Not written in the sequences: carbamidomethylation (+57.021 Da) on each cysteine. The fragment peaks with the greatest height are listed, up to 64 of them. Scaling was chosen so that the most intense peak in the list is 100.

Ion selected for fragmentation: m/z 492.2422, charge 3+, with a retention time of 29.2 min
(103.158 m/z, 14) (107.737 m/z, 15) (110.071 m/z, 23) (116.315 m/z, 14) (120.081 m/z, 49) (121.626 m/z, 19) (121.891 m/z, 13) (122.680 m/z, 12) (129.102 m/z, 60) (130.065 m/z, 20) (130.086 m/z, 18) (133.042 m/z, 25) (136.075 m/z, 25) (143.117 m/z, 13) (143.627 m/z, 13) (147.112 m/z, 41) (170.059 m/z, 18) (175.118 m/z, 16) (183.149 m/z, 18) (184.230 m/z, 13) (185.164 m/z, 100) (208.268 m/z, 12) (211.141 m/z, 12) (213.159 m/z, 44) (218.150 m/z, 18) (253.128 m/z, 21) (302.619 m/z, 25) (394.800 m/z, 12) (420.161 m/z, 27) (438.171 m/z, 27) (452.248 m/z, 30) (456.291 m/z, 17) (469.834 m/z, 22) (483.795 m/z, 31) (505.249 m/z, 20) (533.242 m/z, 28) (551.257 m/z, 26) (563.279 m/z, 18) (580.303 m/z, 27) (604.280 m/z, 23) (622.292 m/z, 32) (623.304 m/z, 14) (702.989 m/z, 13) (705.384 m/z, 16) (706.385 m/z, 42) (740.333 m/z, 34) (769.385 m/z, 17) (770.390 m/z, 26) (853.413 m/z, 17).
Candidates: {"EGHNIALCQSFAK": "99%"}
Modified residues: only the fixed ones | Formula: C63H99N19O20S | Explained intensity: 44% | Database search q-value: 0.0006 | Protein's organism: Aspergillus brasiliensis | Observed mass: 1473.705 Da | Stretches of unproven order: E1-N4, S10-F11
Fragment ions:
* 147.112 = y1
* 218.150 = y2
* 452.248 = y4
* 580.303 = y5
* 740.333 = y6
* 853.413 = y7
* 438.171 = b4
* 551.257 = b5
* 622.292 = b6
* 129.102 = y1-H2O
* 130.086 = y1-NH3
* 563.279 = y5-NH3
* 420.161 = b4-H2O
* 533.242 = b5-H2O
* 604.280 = b6-H2O
* 110.071 = imm. H
* 120.081 = imm. F
* 133.042 = imm. C(cam)

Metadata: Biological source: Aspergillus brasiliensis CBS 101740. Experimental condition: strain: CBS 101740; material: conidia; treatment: pulsed light; dose: 1.24 J/cm2. Proteins were subjected to digestion with trypsin. Mass spectrometer: Q Exactive HF.